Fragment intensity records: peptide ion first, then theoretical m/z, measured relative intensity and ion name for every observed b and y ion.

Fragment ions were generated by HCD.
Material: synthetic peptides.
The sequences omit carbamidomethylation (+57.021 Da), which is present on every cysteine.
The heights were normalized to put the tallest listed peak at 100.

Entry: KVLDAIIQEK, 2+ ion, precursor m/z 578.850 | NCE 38
mz 517.298 abund 100 y4
mz 147.113 abund 90 y1
mz 929.530 abund 90 y8
mz 404.214 abund 65 y3
mz 276.155 abund 45 y2
mz 640.403 abund 45 b6
mz 816.446 abund 45 y7
mz 701.419 abund 40 y6
mz 228.171 abund 25 b2
mz 630.382 abund 25 y5
mz 527.319 abund 20 b5
mz 1028.599 abund 20 y9
mz 341.255 abund 15 b3
mz 753.487 abund 10 b7

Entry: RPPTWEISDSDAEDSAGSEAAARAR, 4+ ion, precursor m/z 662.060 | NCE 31
mz 767.383 abund 100 b6
mz 883.383 abund 87 y18++
mz 681.324 abund 77 y14++
mz 523.771 abund 62 y11++
mz 782.353 abund 59 y16++
mz 581.284 abund 48 y12++
mz 645.805 abund 47 y13++
mz 738.837 abund 45 y15++
mz 839.867 abund 36 y17++
mz 880.468 abund 34 b7
mz 638.341 abund 22 b5
mz 384.195 abund 19 b6++
mz 175.119 abund 17 y1
mz 939.925 abund 16 y19++
mz 480.254 abund 14 y10++
mz 452.262 abund 11 b4
mz 484.253 abund 10 b8++
mz 1082.526 abund 10 b9
mz 254.161 abund 8 b2
mz 444.736 abund 8 y9++
mz 585.283 abund 8 b10++
mz 678.315 abund 8 b12++
mz 440.737 abund 7 b7++
mz 1284.585 abund 7 b11
mz 967.500 abund 6 b8
mz 642.796 abund 5 b11++

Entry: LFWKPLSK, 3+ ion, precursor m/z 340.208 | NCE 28
mz 444.282 abund 100 y4
mz 572.377 abund 47 y5
mz 234.145 abund 35 y2
mz 453.266 abund 17 y7++
mz 147.113 abund 15 y1
mz 379.732 abund 15 y6++
mz 758.456 abund 13 y6
mz 347.229 abund 9 y3
mz 222.644 abund 3 y4++
mz 261.160 abund 3 b2
mz 286.692 abund 1 y5++